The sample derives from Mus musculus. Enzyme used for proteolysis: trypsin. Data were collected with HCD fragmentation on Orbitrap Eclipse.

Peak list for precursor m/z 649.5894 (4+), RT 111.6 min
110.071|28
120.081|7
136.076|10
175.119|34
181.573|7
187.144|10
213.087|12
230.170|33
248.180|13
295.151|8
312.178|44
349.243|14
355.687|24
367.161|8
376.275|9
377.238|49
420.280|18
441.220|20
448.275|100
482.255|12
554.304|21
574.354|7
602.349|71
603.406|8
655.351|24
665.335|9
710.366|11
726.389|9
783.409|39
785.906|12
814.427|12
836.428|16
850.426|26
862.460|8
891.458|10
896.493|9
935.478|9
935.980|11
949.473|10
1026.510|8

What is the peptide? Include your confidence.
(tmt)-FAPGPDTEERLQELGATLEHR (secure, 99%)

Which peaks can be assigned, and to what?
110.071 imm. H; 120.081 imm. F; 175.119 y1; 213.087 int PD; 230.170 tag ion; 295.151 y2-NH3; 312.178 y2; 349.243 a1; 367.161 int PGPD; 377.238 b1; 420.280 a2; 441.220 y3; 448.275 b2; 554.304 y4; 574.354 a4; 602.349 b4; 655.351 y5; 665.335 b10++; 726.389 y6; 783.409 y7; 785.906 b12++; 814.427 b6; 850.426 b13++; 891.458 y15++; 896.493 y8; 935.478 b15++; 935.980 b15++ iso1; 1026.510 b8-H2O

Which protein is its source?
Thiamine-triphosphatase (Thtpa, Q8JZL3), residues 12 to 32.

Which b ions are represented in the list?
b1, b2, b4, b6, b10, b12, b13 and b15.